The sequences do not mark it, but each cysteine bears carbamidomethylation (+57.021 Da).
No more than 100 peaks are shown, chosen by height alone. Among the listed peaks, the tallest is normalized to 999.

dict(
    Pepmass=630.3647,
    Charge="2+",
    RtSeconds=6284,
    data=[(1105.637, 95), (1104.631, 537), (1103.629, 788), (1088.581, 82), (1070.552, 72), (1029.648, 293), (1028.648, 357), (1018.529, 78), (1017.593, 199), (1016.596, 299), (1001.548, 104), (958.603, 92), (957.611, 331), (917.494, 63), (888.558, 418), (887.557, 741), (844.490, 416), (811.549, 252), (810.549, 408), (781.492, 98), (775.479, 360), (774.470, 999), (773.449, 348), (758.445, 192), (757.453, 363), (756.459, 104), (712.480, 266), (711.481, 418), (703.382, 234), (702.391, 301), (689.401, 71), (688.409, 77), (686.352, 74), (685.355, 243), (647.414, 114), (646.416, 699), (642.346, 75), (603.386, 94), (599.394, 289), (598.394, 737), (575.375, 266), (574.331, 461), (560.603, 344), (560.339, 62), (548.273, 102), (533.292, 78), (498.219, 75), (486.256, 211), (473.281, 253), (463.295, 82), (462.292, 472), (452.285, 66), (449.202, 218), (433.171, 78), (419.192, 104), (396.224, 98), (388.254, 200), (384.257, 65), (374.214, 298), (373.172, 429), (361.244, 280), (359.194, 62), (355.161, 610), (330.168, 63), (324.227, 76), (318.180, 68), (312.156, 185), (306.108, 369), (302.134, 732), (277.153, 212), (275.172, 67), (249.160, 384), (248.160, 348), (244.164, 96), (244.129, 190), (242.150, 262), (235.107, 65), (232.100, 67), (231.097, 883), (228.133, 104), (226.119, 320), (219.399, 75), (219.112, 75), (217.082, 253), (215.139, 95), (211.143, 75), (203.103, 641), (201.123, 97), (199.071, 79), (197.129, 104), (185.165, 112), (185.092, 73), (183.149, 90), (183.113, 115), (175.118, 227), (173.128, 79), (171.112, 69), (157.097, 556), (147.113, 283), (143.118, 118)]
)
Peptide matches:
  (carb)-LSEIQALTLTK, confident
Elemental formula: C55H98N14O19
Calculated mass: 1258.7133 Da
Precursor mass error: +1.3 ppm
Intensity explained: 41%
Bonds covered: 10 of 10
From protein: Protein arginine methyltransferase NDUFAF7, mitochondrial (NDUFAF7, Q7L592)
Residues: 161-171
Taxon: Homo sapiens
Order not shown by the fragments: none
Fragment matches: 147.113 y1, 157.097 b1, 226.119 b2-H2O, 244.129 b2, 248.160 y2, 312.156 internal SEI-H2O, 330.168 internal SEI, 355.161 b3-H2O, 361.244 y3, 373.172 b3, 462.292 y4, 463.295 y4+i, 486.256 b4, 575.375 y5, 646.416 y6, 647.414 y6+i, 685.355 b6, 686.352 b6+i, 756.459 y7-H2O, 774.470 y7, 775.479 y7+i, 887.557 y8, 888.558 y8+i, 1016.596 y9, 1017.593 y9+i, 1103.629 y10, 1104.631 y10+i, 1105.637 y10+2i

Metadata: Taxon: Homo sapiens. Sample conditions: strain: NB4; material: cells; medium: RPMI-1640; method: label-free nanoLC-MS/MS, Q Exactive, Top10 HCD. The proteins had been digested by trypsin. The spectra were recorded with HCD fragmentation.